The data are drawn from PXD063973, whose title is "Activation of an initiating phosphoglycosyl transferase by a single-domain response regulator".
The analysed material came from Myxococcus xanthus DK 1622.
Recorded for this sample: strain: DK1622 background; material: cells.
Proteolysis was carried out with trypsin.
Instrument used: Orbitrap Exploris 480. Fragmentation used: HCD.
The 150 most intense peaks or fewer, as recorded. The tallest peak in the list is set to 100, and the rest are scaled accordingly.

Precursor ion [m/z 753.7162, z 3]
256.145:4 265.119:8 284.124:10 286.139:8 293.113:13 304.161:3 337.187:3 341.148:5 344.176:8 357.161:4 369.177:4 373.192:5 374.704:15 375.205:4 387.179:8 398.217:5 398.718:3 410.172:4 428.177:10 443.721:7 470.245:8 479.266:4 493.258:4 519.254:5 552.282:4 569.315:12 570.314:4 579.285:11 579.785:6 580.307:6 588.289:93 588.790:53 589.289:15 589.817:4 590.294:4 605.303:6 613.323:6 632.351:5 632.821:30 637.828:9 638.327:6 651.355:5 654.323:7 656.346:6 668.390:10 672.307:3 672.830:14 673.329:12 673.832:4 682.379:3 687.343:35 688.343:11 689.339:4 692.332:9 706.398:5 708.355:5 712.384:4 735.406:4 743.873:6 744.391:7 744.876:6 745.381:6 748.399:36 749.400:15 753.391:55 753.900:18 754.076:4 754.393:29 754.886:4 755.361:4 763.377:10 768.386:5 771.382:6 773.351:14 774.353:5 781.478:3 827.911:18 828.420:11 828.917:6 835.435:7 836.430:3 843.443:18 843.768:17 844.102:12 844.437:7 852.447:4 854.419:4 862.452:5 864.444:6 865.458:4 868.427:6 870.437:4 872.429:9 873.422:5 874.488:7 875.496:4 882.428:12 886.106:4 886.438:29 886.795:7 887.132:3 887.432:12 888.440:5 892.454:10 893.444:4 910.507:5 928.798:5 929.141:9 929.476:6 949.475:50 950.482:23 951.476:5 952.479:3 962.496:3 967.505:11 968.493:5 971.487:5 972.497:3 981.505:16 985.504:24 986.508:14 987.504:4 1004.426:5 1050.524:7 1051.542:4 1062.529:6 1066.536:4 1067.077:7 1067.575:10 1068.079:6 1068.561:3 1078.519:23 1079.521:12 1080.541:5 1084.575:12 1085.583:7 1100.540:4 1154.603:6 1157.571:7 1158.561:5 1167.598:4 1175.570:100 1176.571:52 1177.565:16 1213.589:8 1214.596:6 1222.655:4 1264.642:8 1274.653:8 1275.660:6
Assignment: LTDSPVC(cam)LVVPEGGSPAYLER
Probability: 0.99
Mods: carbamidomethylation on C7
Monoisotopic mass: 2258.1253 Da
Species: Myxococcus xanthus
Observed mass: 2258.127 Da
Order not shown by the fragments: L1-V6, Y18-L19, E20-R21
Peak labels:
ion	m/z
int. PEG	284.124
y2	304.161
int. PEGG	341.148
int. PVC(cam)	357.161
int. VC(cam)L	373.192
y6^2+	374.704
y6^2+ M+1	375.205
int. PEGGS	428.177
int. PVC(cam)L	470.245
int. PVC(cam)LV	569.315
int. PVC(cam)LV M+1	570.314
y11-18^2+	579.285
y11-18^2+ M+1	579.785
y4	580.307
y11^2+	588.289
y11^2+ M+1	588.790
y11^2+ M+2	589.289
b6	613.323
y12^2+	637.828
y12^2+ M+1	638.327
y5	651.355
y6	748.399
y6 M+1	749.400
b7	773.351
b7 M+1	774.353
y7	835.435
y16-18^2+	864.444
b8-18	868.427
b8	886.438
y8	892.454
y9	949.475
y9 M+1	950.482
b9-18	967.505
b9	985.504
b9 M+1	986.508
b9 M+2	987.504
y10	1078.519
y10 M+1	1079.521
b10	1084.575
b10 M+1	1085.583
y11-18	1157.571
y11	1175.570
y11 M+1	1176.571
y11 M+2	1177.565
y12	1274.653
y12 M+1	1275.660